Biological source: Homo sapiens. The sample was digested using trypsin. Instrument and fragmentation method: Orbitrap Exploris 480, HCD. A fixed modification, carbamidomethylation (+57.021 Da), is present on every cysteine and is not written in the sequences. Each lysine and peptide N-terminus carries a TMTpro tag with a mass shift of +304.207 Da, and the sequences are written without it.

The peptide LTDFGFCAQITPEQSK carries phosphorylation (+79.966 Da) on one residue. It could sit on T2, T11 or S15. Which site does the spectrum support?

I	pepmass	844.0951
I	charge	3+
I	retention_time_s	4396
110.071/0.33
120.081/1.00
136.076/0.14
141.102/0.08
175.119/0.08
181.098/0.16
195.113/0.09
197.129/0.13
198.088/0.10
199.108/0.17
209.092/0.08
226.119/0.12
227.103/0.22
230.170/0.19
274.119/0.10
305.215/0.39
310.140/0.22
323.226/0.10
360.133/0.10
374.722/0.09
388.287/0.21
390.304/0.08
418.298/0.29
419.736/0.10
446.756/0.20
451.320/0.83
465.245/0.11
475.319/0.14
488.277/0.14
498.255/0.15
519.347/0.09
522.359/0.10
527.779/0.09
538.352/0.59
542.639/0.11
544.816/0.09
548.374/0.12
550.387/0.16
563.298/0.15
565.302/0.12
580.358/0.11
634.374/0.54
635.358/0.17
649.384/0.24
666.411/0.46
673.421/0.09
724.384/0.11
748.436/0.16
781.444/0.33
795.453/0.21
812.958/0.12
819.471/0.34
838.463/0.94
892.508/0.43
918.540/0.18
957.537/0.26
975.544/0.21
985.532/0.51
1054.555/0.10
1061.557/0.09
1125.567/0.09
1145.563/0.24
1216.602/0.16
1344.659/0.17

Compatible with y2 at 538.352, y3 at 666.411 and y5 at 892.508: T11. Not compatible: S15. The assignment to T11 agrees with b3 at 634.374, b5 at 838.463 and b6 at 985.532, while the assignment to T2 does not. So it is T11: LTDFGFCAQIT[+79.9663]PEQSK.

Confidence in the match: probable
What each peak is: 120.08 = F immonium, 199.11 = int PE-CO, 209.09 = int PE-H2O, 227.10 = int PE, 305.22 = cleaved tag, 360.13 = int CAQ, 390.30 = a1, 418.30 = b1, 446.76 = y5(2+), 451.32 = y1, 488.28 = y6-H3PO4(2+), 519.35 = b2, 538.35 = y2, 544.82 = y7-H3PO4(2+), 634.37 = b3, 649.38 = y3-NH3, 666.41 = y3, 724.38 = y10-H3PO4(2+), 781.44 = b4, 795.45 = y4, 838.46 = b5, 892.51 = y5, 957.54 = a6, 975.54 = y6-H3PO4, 985.53 = b6, 1145.56 = b7, 1216.60 = b8, 1344.66 = b9